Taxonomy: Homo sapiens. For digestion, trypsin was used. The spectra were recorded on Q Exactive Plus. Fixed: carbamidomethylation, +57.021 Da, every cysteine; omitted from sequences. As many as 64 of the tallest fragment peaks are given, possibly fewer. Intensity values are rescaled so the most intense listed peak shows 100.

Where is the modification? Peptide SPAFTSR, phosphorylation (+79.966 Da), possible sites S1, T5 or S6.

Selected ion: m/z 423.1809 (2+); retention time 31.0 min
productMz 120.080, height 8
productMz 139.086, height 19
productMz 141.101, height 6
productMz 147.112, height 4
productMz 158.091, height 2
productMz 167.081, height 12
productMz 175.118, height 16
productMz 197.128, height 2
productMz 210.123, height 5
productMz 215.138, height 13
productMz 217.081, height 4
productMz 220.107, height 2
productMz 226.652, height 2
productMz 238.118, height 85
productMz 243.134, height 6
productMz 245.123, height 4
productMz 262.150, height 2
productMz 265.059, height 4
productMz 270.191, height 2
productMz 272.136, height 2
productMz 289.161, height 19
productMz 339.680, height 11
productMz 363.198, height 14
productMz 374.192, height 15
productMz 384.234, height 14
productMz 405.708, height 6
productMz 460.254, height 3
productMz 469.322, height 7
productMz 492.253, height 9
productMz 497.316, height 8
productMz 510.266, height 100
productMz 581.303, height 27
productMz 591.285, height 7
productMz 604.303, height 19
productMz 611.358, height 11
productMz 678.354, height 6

A modification at S1 accounts for y3 at 363.198, y4 at 510.266 and y5 at 581.303, whereas one at T5 does not. The ion evidence from y3 at 363.198, y4 at 510.266 and y5 at 581.303 matches a modified S1 and not a modification on S6. With the modification at S1, the peptide reads S(ph)PAFTSR.

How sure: near certain
Matched peaks: 510.27 y4, 238.12 b3-H3PO4, 581.30 y5, 175.12 y1, 374.19 precursor-H3PO4^2+, 363.20 y3, 167.08 b2-H3PO4, 339.68 y6^2+, 492.25 y4-H2O, 120.08 immonium F, 678.35 y6, 245.12 y2-NH3, 265.06 b2, 158.09 y1-NH3, 262.15 y2